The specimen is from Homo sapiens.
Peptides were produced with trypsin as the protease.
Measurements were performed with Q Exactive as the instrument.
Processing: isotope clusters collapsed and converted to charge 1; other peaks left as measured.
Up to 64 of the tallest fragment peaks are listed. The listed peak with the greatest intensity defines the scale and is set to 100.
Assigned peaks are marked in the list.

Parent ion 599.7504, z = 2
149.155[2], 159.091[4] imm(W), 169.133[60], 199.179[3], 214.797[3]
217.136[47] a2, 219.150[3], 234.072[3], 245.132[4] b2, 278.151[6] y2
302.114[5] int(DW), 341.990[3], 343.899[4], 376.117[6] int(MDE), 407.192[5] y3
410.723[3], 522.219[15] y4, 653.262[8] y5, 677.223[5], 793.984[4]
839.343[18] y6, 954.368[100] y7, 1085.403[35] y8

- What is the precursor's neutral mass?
  It is 1197.486 Da, since (m/z − 1.00728) × 2 gives that value.

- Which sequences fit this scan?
  IMDWMDEMK, 99%

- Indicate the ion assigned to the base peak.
  m/z 954.368 corresponds to y7, i.e. the last 7 residues (DWMDEMK), charge 1+.

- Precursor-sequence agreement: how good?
  Theoretical m/z = 599.7507, thus error = -0.5 ppm.

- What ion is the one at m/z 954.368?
  The identity of the m/z 954.368 peak is y7: the last 7 residues (DWMDEMK), charge 1+.

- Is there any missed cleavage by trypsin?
  It has none.